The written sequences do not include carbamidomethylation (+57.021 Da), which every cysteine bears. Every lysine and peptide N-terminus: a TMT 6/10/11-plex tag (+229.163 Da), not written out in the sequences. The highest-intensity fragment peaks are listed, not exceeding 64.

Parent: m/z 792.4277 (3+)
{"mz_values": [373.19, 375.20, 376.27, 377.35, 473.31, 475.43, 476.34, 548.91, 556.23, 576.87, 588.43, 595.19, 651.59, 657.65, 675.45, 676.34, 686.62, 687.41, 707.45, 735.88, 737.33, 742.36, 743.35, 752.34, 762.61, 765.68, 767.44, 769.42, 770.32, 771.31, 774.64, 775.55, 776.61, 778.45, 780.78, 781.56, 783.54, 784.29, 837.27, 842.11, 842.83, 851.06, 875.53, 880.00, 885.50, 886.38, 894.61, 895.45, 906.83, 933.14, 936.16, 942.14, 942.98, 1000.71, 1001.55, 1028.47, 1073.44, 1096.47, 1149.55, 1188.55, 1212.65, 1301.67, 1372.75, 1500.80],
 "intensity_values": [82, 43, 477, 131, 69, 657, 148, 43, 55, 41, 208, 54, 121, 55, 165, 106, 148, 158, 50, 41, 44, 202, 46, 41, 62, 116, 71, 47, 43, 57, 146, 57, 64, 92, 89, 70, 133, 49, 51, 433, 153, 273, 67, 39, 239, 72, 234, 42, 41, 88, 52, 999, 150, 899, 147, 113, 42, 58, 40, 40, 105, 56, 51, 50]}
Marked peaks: y1 = 376.27, y1 M+1 = 377.35, y2 = 475.43, y2 M+1 = 476.34, y3 = 588.43, b9(2+) = 651.59, y4 = 675.45, b4 = 687.41, y11-H2O(2+) = 707.45, y12(2+) = 780.78, b13-H2O(2+) = 842.11, b13(2+) = 851.06, y6 = 875.53, b14-H2O(2+) or y14-H2O(2+) = 885.50, b14(2+) or y14(2+) = 894.61, b15-H2O(2+) = 942.14, b16(2+) = 1000.71, b7 = 1073.44, b8 = 1188.55, b9 = 1301.67, b10 = 1372.75, b11 = 1500.80
Putative peptide: DNEVEQEDLAQSLSLVK
Reliability: firm
Chemical formula: C96[13C]8H173N23[15N]2O37 | Calculated monoisotopic mass: 2374.2633 Da | Precursor error: -0.9 ppm | Share of listed intensity explained: 63% | Cleavages seen: 11 of 16 | Source protein: A-kinase anchor protein 13 (AKAP13, Q12802) | Protein positions: 2166-2182 | Species: Homo sapiens | Order not shown by the fragments: D1-V4, Q6-E7, S12-L13

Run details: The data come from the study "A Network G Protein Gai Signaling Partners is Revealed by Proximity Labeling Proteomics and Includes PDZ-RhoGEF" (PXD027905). Organism of origin: Homo sapiens. Enzyme used for proteolysis: trypsin. Measured on Orbitrap Fusion (CID). Expect fragment mass errors of up to 0.5 m/z.